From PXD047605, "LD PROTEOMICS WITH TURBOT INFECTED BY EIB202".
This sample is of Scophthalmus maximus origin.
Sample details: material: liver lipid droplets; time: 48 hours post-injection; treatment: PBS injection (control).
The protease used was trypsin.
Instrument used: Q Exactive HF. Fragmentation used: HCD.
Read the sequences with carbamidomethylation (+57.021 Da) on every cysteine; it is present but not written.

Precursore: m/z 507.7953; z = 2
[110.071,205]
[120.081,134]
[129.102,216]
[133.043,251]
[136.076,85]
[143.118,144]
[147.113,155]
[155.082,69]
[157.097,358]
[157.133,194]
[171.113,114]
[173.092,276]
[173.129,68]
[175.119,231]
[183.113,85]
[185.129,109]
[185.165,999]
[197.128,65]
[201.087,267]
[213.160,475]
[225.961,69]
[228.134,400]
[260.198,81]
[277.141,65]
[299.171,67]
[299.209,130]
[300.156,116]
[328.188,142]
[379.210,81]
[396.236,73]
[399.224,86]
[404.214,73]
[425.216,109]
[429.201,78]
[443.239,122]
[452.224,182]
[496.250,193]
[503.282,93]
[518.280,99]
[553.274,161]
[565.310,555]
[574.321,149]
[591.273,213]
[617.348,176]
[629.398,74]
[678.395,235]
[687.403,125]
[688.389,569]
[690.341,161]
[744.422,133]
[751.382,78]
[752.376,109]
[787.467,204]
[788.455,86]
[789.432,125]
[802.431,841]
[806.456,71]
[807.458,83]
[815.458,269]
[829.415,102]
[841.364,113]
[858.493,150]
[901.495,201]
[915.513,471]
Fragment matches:
mz,ion
129.10,a2
147.11,y1
157.10,b2
228.13,b3
260.20,y2
299.17,int GAVA
300.16,int AVE
399.22,int VAVE
429.20,int AVEE
518.28,y4
617.35,y5
688.39,y6
858.49,y8
915.51,y9
Suggested sequence: VGAVAVEEIK
Certainty: 0.99
Modified residues: none
Chemical formula: C45H79N11O15
Theoretical neutral mass: 1013.5757 Da
Share of listed intensity explained: 25%
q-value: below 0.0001
Precursor neutral mass: 1013.576 Da